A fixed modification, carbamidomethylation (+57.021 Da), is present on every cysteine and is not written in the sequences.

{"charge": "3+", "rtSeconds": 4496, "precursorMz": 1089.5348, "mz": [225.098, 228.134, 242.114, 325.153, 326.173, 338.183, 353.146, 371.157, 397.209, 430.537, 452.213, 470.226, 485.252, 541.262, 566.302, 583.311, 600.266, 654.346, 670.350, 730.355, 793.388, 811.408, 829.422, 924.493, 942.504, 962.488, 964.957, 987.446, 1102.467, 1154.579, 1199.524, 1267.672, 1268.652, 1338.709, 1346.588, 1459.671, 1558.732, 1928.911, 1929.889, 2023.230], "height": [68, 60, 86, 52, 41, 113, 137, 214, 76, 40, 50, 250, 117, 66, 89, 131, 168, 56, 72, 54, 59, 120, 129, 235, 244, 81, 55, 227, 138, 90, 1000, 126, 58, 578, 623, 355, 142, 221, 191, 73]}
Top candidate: SHLFVSGTLPDIAPGSEVIFPDYEEEYVR [firm]
PTMs: none
Monoisotopic mass: 3265.5819 Da
Mass error: +0.2 ppm
Matched intensity: 84%
Bonds covered: 15 of 28
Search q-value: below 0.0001
Precursor neutral mass: 3265.583 Da
Fragment ions: y4 = 566.30; y7 +YEE = 987.45; y8 +D = 1102.47; y9 +P = 1199.52; y9^2 = 600.27; y10 +F = 1346.59; y11 +I = 1459.67; y12 +V = 1558.73; y16 = 1928.91; y16^2 = 964.96; b2 +SH = 225.10; b3 +L = 338.18; b4 +F = 485.25; b8 = 829.42; b9 +L = 942.50; b11 +PD = 1154.58; b12 +I = 1267.67; b13 +A = 1338.71; b8-18 = 811.41; b9-18 = 924.49; int. PGS = 242.11; int. LPD = 326.17; int. PGSE = 371.16; int. PDIA = 397.21; int. PGSEV = 470.23; int. PGSEVI = 583.31

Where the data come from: Digestion enzyme: trypsin. How were the ions fragmented? By HCD.